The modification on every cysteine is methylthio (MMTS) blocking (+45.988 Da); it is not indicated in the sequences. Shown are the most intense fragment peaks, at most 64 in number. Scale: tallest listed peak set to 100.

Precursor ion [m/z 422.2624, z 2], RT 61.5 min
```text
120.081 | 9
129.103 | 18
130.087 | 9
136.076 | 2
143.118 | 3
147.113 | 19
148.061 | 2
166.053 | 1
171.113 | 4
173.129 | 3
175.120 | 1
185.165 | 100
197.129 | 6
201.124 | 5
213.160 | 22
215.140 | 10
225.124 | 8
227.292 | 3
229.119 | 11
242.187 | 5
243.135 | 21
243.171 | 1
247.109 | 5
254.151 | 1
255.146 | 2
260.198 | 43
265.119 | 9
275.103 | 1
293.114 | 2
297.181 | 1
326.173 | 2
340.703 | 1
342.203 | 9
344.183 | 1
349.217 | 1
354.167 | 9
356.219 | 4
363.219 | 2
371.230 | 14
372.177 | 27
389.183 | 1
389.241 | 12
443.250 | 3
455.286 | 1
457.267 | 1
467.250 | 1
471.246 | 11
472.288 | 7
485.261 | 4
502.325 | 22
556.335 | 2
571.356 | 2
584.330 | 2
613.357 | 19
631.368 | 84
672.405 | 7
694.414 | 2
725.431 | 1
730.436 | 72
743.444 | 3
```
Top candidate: LVEELIK
Match confidence: 25%
Other contenders: LVEEILK 25%; LVEELLK 25%; IVEEILK 25%
The I/L forms fit the peaks equally well.
Peak assignments (top candidate): y1-H2O (129.10), y1-NH3 (130.09), y1 (147.11), a2 (185.17), int. VE-CO (201.12), b2 (213.16), int. EL-CO (215.14), int. EL-H2O (225.12), int. VE (229.12), y2-H2O (242.19), int. EL (243.14), y2-NH3 (243.17), y2 (260.20), b3 (342.20), int. EEL-H2O (354.17), int. ELI (356.22), int. EEL (372.18), a4 (443.25), b4 (471.25), int. EELI (485.26), y4 (502.33), a5 (556.34), b5 (584.33), y5-H2O (613.36), y5 (631.37), y6 (730.44)

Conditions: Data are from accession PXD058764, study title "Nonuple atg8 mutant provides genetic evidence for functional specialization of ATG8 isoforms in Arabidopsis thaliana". Sample: Arabidopsis thaliana. Protease for the digest: trypsin. Spectra from Orbitrap Exploris 480, fragmentation method HCD.